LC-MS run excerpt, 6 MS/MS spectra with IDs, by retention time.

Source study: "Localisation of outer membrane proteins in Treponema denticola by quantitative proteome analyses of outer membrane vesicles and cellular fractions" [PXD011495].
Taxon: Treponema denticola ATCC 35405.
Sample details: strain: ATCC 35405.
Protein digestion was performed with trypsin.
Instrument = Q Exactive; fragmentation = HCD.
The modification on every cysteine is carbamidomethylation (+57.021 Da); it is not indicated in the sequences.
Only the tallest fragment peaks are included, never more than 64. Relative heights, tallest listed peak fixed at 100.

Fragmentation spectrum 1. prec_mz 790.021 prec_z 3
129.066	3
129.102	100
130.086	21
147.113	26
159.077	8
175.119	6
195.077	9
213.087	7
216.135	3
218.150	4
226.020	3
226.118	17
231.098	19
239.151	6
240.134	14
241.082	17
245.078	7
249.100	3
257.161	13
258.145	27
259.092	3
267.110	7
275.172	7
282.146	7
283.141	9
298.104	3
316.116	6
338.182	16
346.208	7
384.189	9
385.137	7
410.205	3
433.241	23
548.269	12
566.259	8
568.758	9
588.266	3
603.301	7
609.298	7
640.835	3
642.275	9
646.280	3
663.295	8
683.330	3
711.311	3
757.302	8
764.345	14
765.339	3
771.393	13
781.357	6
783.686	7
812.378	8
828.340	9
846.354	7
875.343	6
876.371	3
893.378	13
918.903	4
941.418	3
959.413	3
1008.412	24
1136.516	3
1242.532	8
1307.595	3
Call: EEGSKEDALTGNKDETDDSAQK picked at isotope +1
Reliability: 99%
Next best: -
PTMs: none
Formula: C93H151N27O45
Theoretical neutral mass: 2366.0357 Da
Backbone bonds with an ion: 14 of 21
Organism: Treponema denticola
Identified fragments:
129.066	3 [unknown]
129.102	100 [y1-H2O]
130.086	21 [y1-NH3]
147.113	26 [y1]
159.077	8 [internal TG]
175.119	6 [unknown]
195.077	9 [unknown]
213.087	7 [unknown]
216.135	3 [internal SK]
218.150	4 [unknown]
226.020	3 [unknown]
226.118	17 [unknown]
231.098	19 [a2]
239.151	6 [unknown]
240.134	14 [unknown]
241.082	17 [b2-H2O]
245.078	7 [internal ED]
249.100	3 [unknown]
257.161	13 [y2-H2O]
258.145	27 [y2-NH3]
259.092	3 [b2]
267.110	7 [unknown]
275.172	7 [y2]
282.146	7 [unknown]
283.141	9 [unknown]
298.104	3 [b3-H2O]
316.116	6 [b3]
338.182	16 [unknown]
346.208	7 [y3]
384.189	9 [unknown]
385.137	7 [b4-H2O]
410.205	3 [unknown]
433.241	23 [y4]
548.269	12 [y5]
566.259	8 [unknown]
568.758	9 [y10^2]
588.266	3 [unknown]
603.301	7 [unknown]
609.298	7 [unknown]
640.835	3 [unknown]
642.275	9 [b6-H2O]
646.280	3 [unknown]
663.295	8 [y6]
683.330	3 [unknown]
711.311	3 [unknown]
757.302	8 [b7-H2O]
764.345	14 [y7]
765.339	3 [unknown]
771.393	13 [unknown]
781.357	6 [unknown]
783.686	7 [p-H2O^3]
812.378	8 [unknown]
828.340	9 [b8-H2O]
846.354	7 [b8]
875.343	6 [unknown]
876.371	3 [y8-NH3]
893.378	13 [y8]
918.903	4 [y17^2]
941.418	3 [b9-H2O]
959.413	3 [unknown]
1008.412	24 [y9]
1136.516	3 [y10]
1242.532	8 [unknown]
1307.595	3 [unknown]

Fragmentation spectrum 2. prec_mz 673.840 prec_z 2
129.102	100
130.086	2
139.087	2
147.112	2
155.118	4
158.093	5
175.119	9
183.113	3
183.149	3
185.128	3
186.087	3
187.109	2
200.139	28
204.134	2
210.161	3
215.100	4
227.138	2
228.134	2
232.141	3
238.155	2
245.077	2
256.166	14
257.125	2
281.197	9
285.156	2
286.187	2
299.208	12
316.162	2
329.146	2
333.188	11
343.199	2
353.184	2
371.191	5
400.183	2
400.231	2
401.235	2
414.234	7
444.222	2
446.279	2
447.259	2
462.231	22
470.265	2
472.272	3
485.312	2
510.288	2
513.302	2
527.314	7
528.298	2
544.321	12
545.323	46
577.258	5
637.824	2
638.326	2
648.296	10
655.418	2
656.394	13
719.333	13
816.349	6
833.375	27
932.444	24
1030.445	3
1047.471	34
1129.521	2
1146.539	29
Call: AKVDVNAADETGR picked at isotope +1
Reliability: 99%
Next best: -
PTMs: none
Formula: C54H92N18O22
Theoretical neutral mass: 1344.6634 Da
Backbone bonds with an ion: 12 of 12
Organism: Treponema denticola
Identified fragments:
129.102	100 [unknown]
130.086	2 [unknown]
139.087	2 [unknown]
147.112	2 [unknown]
155.118	4 [unknown]
158.093	5 [y1-NH3]
175.119	9 [y1]
183.113	3 [b2-NH3]
183.149	3 [unknown]
185.128	3 [unknown]
186.087	3 [internal NA]
187.109	2 [unknown]
200.139	28 [b2]
204.134	2 [unknown]
210.161	3 [unknown]
215.100	4 [unknown]
227.138	2 [unknown]
228.134	2 [unknown]
232.141	3 [y2]
238.155	2 [unknown]
245.077	2 [internal DE]
256.166	14 [unknown]
257.125	2 [internal NAA]
281.197	9 [b3-H2O]
285.156	2 [internal VNA]
286.187	2 [unknown]
299.208	12 [b3]
316.162	2 [y3-NH3]
329.146	2 [internal DVN]
333.188	11 [y3]
343.199	2 [internal KVD]
353.184	2 [unknown]
371.191	5 [unknown]
400.183	2 [internal DVNA]
400.231	2 [unknown]
401.235	2 [unknown]
414.234	7 [b4]
444.222	2 [y4-H2O]
446.279	2 [unknown]
447.259	2 [unknown]
462.231	22 [y4]
470.265	2 [unknown]
472.272	3 [unknown]
485.312	2 [a5]
510.288	2 [unknown]
513.302	2 [b5]
527.314	7 [unknown]
528.298	2 [unknown]
544.321	12 [unknown]
545.323	46 [unknown]
577.258	5 [y5]
637.824	2 [y12^2]
638.326	2 [y12^2 iso1]
648.296	10 [y6]
655.418	2 [unknown]
656.394	13 [unknown]
719.333	13 [y7]
816.349	6 [y8-NH3]
833.375	27 [y8]
932.444	24 [y9]
1030.445	3 [y10-NH3]
1047.471	34 [y10]
1129.521	2 [y11-NH3]
1146.539	29 [y11]

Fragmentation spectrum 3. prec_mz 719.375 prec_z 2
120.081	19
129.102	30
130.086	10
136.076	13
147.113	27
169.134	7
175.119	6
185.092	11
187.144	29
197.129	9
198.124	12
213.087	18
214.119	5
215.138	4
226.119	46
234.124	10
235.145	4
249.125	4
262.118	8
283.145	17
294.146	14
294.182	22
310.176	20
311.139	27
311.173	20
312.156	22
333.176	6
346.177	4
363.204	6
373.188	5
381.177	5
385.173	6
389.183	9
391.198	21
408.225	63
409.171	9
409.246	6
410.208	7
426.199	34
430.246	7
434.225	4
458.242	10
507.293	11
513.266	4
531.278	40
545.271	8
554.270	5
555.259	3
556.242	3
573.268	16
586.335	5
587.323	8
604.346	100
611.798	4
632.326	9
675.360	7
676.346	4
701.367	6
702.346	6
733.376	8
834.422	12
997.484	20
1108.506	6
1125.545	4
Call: TLPQYTTTPTGEK picked at isotope +1
Reliability: 90%
Next best: -
PTMs: none
Formula: C63H101N15O23
Theoretical neutral mass: 1435.7195 Da
Backbone bonds with an ion: 10 of 12
Organism: Treponema denticola
Identified fragments:
120.081	19 [unknown]
129.102	30 [y1-H2O]
130.086	10 [y1-NH3]
136.076	13 [Imm-Y]
147.113	27 [y1]
169.134	7 [unknown]
175.119	6 [unknown]
185.092	11 [unknown]
187.144	29 [a2]
197.129	9 [b2-H2O]
198.124	12 [unknown]
213.087	18 [unknown]
214.119	5 [unknown]
215.138	4 [b2]
226.119	46 [unknown]
234.124	10 [unknown]
235.145	4 [unknown]
249.125	4 [unknown]
262.118	8 [unknown]
283.145	17 [unknown]
294.146	14 [unknown]
294.182	22 [b3-H2O]
310.176	20 [unknown]
311.139	27 [unknown]
311.173	20 [unknown]
312.156	22 [unknown]
333.176	6 [y3]
346.177	4 [unknown]
363.204	6 [unknown]
373.188	5 [unknown]
381.177	5 [unknown]
385.173	6 [internal PTGE]
389.183	9 [internal PQY]
391.198	21 [unknown]
408.225	63 [unknown]
409.171	9 [unknown]
409.246	6 [unknown]
410.208	7 [unknown]
426.199	34 [unknown]
430.246	7 [unknown]
434.225	4 [y4]
458.242	10 [unknown]
507.293	11 [unknown]
513.266	4 [y5-H2O]
531.278	40 [y5]
545.271	8 [unknown]
554.270	5 [y10-H2O^2]
555.259	3 [unknown]
556.242	3 [unknown]
573.268	16 [unknown]
586.335	5 [unknown]
587.323	8 [unknown]
604.346	100 [unknown]
611.798	4 [y11^2]
632.326	9 [y6]
675.360	7 [unknown]
676.346	4 [unknown]
701.367	6 [unknown]
702.346	6 [unknown]
733.376	8 [y7]
834.422	12 [y8]
997.484	20 [y9]
1108.506	6 [unknown]
1125.545	4 [y10]

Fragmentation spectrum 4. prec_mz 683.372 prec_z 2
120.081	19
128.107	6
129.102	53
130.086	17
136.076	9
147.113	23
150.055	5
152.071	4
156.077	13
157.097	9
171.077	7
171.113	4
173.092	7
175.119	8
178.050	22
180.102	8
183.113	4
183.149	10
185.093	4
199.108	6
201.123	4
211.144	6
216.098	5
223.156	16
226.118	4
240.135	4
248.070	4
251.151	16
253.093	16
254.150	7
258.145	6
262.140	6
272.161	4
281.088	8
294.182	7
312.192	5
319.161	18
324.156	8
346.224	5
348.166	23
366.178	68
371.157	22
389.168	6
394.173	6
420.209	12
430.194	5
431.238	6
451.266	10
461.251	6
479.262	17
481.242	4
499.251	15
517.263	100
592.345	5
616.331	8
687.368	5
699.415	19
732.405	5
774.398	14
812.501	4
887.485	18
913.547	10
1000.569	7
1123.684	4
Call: LN[Deamidated]HLLSAVPTGDK
Reliability: 98%
Next best: -
PTMs: deamidation on N2
Formula: C60H100N16O20
Theoretical neutral mass: 1364.7300 Da
Backbone bonds with an ion: 10 of 12
Organism: Treponema denticola
Identified fragments:
120.081	19 [unknown]
128.107	6 [unknown]
129.102	53 [y1-H2O]
130.086	17 [y1-NH3]
136.076	9 [unknown]
147.113	23 [y1]
150.055	5 [unknown]
152.071	4 [unknown]
156.077	13 [unknown]
157.097	9 [unknown]
171.077	7 [unknown]
171.113	4 [internal AV]
173.092	7 [unknown]
175.119	8 [unknown]
178.050	22 [unknown]
180.102	8 [unknown]
183.113	4 [unknown]
183.149	10 [unknown]
185.093	4 [unknown]
199.108	6 [internal PT]
201.123	4 [a2]
211.144	6 [unknown]
216.098	5 [unknown]
223.156	16 [internal HL-CO]
226.118	4 [unknown]
240.135	4 [internal SAV-H2O]
248.070	4 [unknown]
251.151	16 [internal HL]
253.093	16 [internal N[Deamidated]H]
254.150	7 [internal LSA-H2O]
258.145	6 [internal SAV]
262.140	6 [y2]
272.161	4 [internal LSA]
281.088	8 [unknown]
294.182	7 [unknown]
312.192	5 [unknown]
319.161	18 [y3]
324.156	8 [unknown]
346.224	5 [unknown]
348.166	23 [b3-H2O]
366.178	68 [b3]
371.157	22 [internal PTGD]
389.168	6 [unknown]
394.173	6 [unknown]
420.209	12 [y4]
430.194	5 [unknown]
431.238	6 [unknown]
451.266	10 [a4]
461.251	6 [b4-H2O]
479.262	17 [b4]
481.242	4 [unknown]
499.251	15 [y5-H2O]
517.263	100 [y5]
592.345	5 [b5]
616.331	8 [y6]
687.368	5 [y7]
699.415	19 [unknown]
732.405	5 [b7-H2O]
774.398	14 [y8]
812.501	4 [unknown]
887.485	18 [y9]
913.547	10 [unknown]
1000.569	7 [y10]
1123.684	4 [unknown]

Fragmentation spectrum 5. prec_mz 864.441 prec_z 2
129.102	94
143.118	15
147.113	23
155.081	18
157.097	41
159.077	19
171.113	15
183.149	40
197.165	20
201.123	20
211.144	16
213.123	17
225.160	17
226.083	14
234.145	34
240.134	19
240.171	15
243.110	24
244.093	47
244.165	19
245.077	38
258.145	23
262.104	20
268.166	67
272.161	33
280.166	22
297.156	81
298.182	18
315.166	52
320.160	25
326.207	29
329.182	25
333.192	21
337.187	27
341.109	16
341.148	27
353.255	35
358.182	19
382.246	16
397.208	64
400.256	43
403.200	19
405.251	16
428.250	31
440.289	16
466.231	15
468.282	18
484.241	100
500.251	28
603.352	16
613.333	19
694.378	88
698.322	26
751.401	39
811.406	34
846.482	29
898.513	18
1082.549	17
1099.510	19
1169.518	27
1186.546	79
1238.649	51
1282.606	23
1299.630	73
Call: GVTGIISNRPQDLNQD picked at isotope +1
Reliability: 99%
Next best: -
PTMs: none
Formula: C71H119N23O27
Theoretical neutral mass: 1725.8646 Da
Backbone bonds with an ion: 9 of 15
Organism: Treponema denticola
Identified fragments:
129.102	94 [a2]
143.118	15 [internal GI-CO]
147.113	23 [unknown]
155.081	18 [unknown]
157.097	41 [b2]
159.077	19 [internal TG]
171.113	15 [internal GI]
183.149	40 [unknown]
197.165	20 [unknown]
201.123	20 [internal VT]
211.144	16 [unknown]
213.123	17 [unknown]
225.160	17 [unknown]
226.083	14 [unknown]
234.145	34 [unknown]
240.134	19 [b3-H2O]
240.171	15 [unknown]
243.110	24 [internal NQ]
244.093	47 [y2-H2O]
244.165	19 [unknown]
245.077	38 [y2-NH3]
258.145	23 [b3]
262.104	20 [y2]
268.166	67 [unknown]
272.161	33 [internal TGI]
280.166	22 [unknown]
297.156	81 [b4-H2O]
298.182	18 [unknown]
315.166	52 [b4]
320.160	25 [unknown]
326.207	29 [unknown]
329.182	25 [unknown]
333.192	21 [unknown]
337.187	27 [unknown]
341.109	16 [unknown]
341.148	27 [internal PQD]
353.255	35 [unknown]
358.182	19 [internal SNR]
382.246	16 [unknown]
397.208	64 [unknown]
400.256	43 [a5]
403.200	19 [unknown]
405.251	16 [unknown]
428.250	31 [b5]
440.289	16 [unknown]
466.231	15 [unknown]
468.282	18 [unknown]
484.241	100 [unknown]
500.251	28 [unknown]
603.352	16 [unknown]
613.333	19 [unknown]
694.378	88 [unknown]
698.322	26 [unknown]
751.401	39 [unknown]
811.406	34 [unknown]
846.482	29 [unknown]
898.513	18 [b9]
1082.549	17 [unknown]
1099.510	19 [y9]
1169.518	27 [y10-NH3]
1186.546	79 [y10]
1238.649	51 [b12]
1282.606	23 [y11-NH3]
1299.630	73 [y11]

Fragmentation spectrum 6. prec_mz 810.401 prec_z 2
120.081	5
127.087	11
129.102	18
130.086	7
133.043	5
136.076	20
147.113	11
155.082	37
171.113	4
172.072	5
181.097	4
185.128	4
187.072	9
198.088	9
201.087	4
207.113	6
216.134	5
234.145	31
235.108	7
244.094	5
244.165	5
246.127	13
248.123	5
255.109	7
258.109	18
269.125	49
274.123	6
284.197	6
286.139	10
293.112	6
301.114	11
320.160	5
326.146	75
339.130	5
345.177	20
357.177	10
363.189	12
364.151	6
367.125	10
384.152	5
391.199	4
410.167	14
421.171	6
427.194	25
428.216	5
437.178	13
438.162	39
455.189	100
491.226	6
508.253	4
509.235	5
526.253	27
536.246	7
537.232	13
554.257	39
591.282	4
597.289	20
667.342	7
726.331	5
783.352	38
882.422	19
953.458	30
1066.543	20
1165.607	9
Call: [Delta:H(2)C(2)]-AGNGEVIAVGEAYESK
Reliability: 85%
Next best: something else (prob. 15%)
PTMs: an acetaldehyde adduct on the N-terminus
Theoretical neutral mass: 1618.7839 Da
Backbone bonds with an ion: 14 of 15
Organism: Treponema denticola
Identified fragments:
120.081	5 [unknown]
127.087	11 [a2]
129.102	18 [y1-H2O]
130.086	7 [y1-NH3]
133.043	5 [unknown]
136.076	20 [Imm-Y]
147.113	11 [y1]
155.082	37 [b2]
171.113	4 [internal AV]
172.072	5 [internal GN]
181.097	4 [unknown]
185.128	4 [internal IA]
187.072	9 [internal GE]
198.088	9 [unknown]
201.087	4 [internal EA]
207.113	6 [internal AY-CO]
216.134	5 [y2-H2O]
234.145	31 [y2]
235.108	7 [internal AY]
244.094	5 [unknown]
244.165	5 [unknown]
246.127	13 [unknown]
248.123	5 [unknown]
255.109	7 [unknown]
258.109	18 [internal GEA]
269.125	49 [b3]
274.123	6 [unknown]
284.197	6 [internal VIA]
286.139	10 [internal GEV]
293.112	6 [internal YE]
301.114	11 [internal NGE]
320.160	5 [unknown]
326.146	75 [b4]
339.130	5 [unknown]
345.177	20 [y3-H2O]
357.177	10 [internal AVGE]
363.189	12 [y3]
364.151	6 [internal EAY]
367.125	10 [unknown]
384.152	5 [unknown]
391.199	4 [unknown]
410.167	14 [unknown]
421.171	6 [internal GEAY]
427.194	25 [a5]
428.216	5 [unknown]
437.178	13 [b5-H2O]
438.162	39 [b5-NH3]
455.189	100 [b5]
491.226	6 [unknown]
508.253	4 [unknown]
509.235	5 [unknown]
526.253	27 [y4]
536.246	7 [b6-H2O]
537.232	13 [b6-NH3]
554.257	39 [b6]
591.282	4 [unknown]
597.289	20 [y5]
667.342	7 [b7]
726.331	5 [y6]
783.352	38 [y7]
882.422	19 [y8]
953.458	30 [y9]
1066.543	20 [y10]
1165.607	9 [y11]